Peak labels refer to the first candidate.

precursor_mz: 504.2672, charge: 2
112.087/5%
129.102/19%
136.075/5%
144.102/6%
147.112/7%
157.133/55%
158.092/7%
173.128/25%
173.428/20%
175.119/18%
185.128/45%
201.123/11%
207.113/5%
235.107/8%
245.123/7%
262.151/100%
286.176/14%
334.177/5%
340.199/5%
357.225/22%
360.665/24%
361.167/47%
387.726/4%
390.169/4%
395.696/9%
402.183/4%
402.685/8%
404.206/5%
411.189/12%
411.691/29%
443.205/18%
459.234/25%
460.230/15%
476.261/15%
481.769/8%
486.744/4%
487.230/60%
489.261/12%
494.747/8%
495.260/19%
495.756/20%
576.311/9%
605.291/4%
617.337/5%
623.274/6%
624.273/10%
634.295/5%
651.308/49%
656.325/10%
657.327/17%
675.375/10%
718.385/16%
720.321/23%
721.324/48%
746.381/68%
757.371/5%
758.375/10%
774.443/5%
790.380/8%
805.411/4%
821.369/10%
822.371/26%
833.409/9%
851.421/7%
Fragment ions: y1 +R at 175.119, y2 +S at 262.151, y5 +PYE at 651.308, y6 2+ +R at 404.206, b2 +SL at 201.123, b3 +R at 357.225, b5 +PY at 617.337, b6 +E at 746.381, b7 +S at 833.409, y1-NH3 at 158.092, y2-NH3 at 245.123, y6-NH3 at 790.380, y6-NH3 2+ at 395.696, b3-NH3 at 340.199, a2 at 173.128, a6 at 718.385, parent-H2O 2+ at 495.260, parent-NH3 2+ at 495.756, Imm-R-NH3 at 112.087, Imm-Y at 136.075
Ranked matches:
1. SLRPYESR - highly likely
Modified residues: none | Calculated monoisotopic mass: 1006.5196 Da | Error: +0.3 ppm | Intensity explained: 37% | Bonds covered: 5 of 7 | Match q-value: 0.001 | Neutral mass: 1006.520 Da | Residues the ladder does not order: S1-L2, P4-Y5

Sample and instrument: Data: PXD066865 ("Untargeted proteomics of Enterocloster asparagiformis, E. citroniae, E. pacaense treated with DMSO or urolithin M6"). Recorded for this sample: material: cell lysate; treatment: vehicle (DMSO); time: 4 h. Proteins were proteolysed with trypsin. Spectra were acquired on Orbitrap Fusion.